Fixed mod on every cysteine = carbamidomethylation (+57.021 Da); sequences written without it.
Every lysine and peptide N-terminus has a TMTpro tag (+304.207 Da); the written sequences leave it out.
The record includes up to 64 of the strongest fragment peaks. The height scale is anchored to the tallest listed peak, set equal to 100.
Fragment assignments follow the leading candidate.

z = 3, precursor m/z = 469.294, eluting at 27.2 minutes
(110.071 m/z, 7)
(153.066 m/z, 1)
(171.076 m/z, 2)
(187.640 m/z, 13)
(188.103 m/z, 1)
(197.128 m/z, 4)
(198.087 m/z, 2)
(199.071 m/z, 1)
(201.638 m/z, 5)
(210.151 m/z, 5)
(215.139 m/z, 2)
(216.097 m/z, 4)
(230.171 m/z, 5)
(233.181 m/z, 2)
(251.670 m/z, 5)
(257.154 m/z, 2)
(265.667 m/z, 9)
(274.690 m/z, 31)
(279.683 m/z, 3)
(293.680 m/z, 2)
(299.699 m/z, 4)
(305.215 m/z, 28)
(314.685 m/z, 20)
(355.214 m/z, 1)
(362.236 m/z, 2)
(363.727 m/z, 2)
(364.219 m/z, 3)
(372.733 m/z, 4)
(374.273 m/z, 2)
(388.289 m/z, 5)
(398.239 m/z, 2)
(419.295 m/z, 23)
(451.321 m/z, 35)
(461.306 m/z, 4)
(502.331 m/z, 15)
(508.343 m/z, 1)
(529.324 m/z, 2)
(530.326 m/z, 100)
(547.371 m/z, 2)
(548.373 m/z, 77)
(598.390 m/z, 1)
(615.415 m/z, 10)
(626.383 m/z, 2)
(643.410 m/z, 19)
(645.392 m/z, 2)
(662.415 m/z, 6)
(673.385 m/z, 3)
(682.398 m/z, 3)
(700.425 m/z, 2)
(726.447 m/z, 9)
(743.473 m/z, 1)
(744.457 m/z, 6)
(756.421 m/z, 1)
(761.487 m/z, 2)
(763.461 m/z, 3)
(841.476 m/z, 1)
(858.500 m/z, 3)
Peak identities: 451.321 [y1 +K]; 548.373 [y2 +P]; 274.690 [y2++]; 662.415 [y3 +N]; 763.461 [y4 +T]; 530.326 [b2 +PQ]; 643.410 [b3 +I]; 744.457 [b4 +T]; 858.500 [b5 +N]; 645.392 [y3-NH3]; 626.383 [b3-NH3]; 726.447 [b4-H2O]; 841.476 [b5-NH3]; 374.273 [a1]; 502.331 [a2]; 615.415 [a3]; 188.103 [int(TN-CO)]; 197.128 [int(IT-H2O)]; 198.087 [int(TN-H2O)]; 215.139 [int(IT)]; 216.097 [int(TN)]; 305.215 [tag ion]
ID: PQITNPK - moderate, 80%
Neutral mass: 1404.860 Da

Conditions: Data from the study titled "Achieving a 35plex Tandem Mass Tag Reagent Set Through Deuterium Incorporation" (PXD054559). The sample is from Homo sapiens. Sample conditions: material: cells. Peptides were generated by digestion with trypsin. Fragmentation mode: HCD.